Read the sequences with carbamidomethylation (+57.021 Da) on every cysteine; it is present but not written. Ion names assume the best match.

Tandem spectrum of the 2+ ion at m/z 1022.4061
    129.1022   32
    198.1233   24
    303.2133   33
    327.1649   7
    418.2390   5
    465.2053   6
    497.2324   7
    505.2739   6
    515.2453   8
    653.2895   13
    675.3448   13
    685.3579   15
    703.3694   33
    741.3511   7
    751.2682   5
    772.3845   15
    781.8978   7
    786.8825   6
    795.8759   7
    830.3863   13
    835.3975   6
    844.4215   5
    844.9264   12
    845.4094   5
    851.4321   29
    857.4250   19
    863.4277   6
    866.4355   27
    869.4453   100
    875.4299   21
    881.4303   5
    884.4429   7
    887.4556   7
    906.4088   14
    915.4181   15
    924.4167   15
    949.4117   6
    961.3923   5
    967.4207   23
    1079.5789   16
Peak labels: 303.2133 y2 | 418.2390 y3 | 505.2739 y4 | 703.3694 y6 | 967.4207 y8 | 129.1022 y1-H2O | 685.3579 y6-H2O | 772.3845 y7-H3PO4 | 869.4453 y8-H3PO4 | 949.4117 y8-H2O | 1079.5789 y10-H3PO4 | 795.8759 y14-H3PO4++ | 515.2453 b5-H3PO4
Peptide candidates:
* TSS(ph)KESS(ph)PIPS(ph)PTSDRK - unlikely
* TS(ph)SKESS(ph)PIPS(ph)PTSDRK - unlikely
* TSS(ph)KES(ph)SPIPS(ph)PTSDRK - unlikely
* T(ph)SSKESS(ph)PIPS(ph)PTSDRK - unlikely

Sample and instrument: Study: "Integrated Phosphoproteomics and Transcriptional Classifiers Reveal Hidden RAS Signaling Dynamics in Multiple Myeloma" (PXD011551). The sample derives from Homo sapiens. Conditions of this sample: health: multiple myeloma; strain: AMO-1; extract: phosphopeptide enrichment (Fe3+-IMAC). The proteins underwent trypsin digestion. Fragmentation was carried out by HCD, with Q Exactive Plus as the instrument.